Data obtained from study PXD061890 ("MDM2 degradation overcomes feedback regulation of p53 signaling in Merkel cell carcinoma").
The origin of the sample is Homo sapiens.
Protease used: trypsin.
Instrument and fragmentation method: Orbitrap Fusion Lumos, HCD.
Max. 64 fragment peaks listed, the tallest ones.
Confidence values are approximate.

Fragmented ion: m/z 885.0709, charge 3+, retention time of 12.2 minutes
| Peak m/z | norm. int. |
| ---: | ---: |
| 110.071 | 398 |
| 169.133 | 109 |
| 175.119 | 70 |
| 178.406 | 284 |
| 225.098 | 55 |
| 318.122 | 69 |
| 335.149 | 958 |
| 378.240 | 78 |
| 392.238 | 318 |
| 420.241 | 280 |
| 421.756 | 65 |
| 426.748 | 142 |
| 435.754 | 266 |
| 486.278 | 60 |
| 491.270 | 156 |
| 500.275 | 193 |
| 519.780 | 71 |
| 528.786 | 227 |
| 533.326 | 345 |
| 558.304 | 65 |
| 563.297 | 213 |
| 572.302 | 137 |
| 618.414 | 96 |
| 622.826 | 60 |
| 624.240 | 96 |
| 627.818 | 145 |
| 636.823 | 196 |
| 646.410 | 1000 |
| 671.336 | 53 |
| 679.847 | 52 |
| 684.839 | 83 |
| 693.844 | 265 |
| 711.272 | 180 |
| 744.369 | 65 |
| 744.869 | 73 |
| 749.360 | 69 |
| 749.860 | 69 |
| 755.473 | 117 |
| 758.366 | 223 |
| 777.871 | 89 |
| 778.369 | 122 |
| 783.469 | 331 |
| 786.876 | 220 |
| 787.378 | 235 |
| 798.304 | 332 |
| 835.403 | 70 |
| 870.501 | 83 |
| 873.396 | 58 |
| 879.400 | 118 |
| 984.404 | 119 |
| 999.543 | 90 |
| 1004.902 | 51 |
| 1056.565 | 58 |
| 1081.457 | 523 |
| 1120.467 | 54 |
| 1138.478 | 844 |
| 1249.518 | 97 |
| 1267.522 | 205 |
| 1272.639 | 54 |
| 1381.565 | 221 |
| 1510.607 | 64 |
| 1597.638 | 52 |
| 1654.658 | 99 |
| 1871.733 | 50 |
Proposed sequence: [TMTpro]-DLLHSEGSENEGPVSSSSSDC[Carbamidomethyl]R
Estimated probability: 0.99
Mods: a TMTpro tag on the N-terminus and carbamidomethylation on C21 | Elemental formula: C99[13C]7H170N30[15N]2O45S | Error: +0.6 ppm | Backbone bonds with an ion: 18 of 21 | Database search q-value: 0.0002 | Protein's organism: Homo sapiens
Interpreted peaks: 646.41 b3+, 335.15 y2+, 1138.48 y11+, 1081.46 y10+, 110.07 immonium H, 533.33 b2+, 798.30 y7+, 783.47 b4+, 392.24 b4++, 420.24 b1+, 435.75 b5++, 693.84 b10++, 787.38 b12++ M+1, 528.79 b7++, 758.37 b11++, 1381.57 y13+, 786.88 b12++, 563.30 b8-H2O++, 1267.52 y12+, 636.82 b9++, 500.28 b6++, 711.27 y6+, 491.27 b6-H2O++, 627.82 b9-H2O++, 426.75 b5-H2O++, 572.30 b8++, 778.37 b12-NH3++, 984.40 y9+, 879.40 precursor-NH3+++, 755.47 a4+, 1654.66 y16+, 1249.52 y12-H2O+, 624.24 y5+, 618.41 a3+, 999.54 b6+, 777.87 b12-H2O++, 870.50 b5+, 684.84 b10-H2O++, 519.78 b7-H2O++, 175.12 y1+, 835.40 b13++, 318.12 y2-NH3+, 749.86 b11-H2O++ M+1, 749.36 b11-H2O++, 1510.61 y14+, 1056.57 b7+, 225.10 HS internal, 1120.47 y11-H2O+, 1272.64 b9+, 1597.64 y15+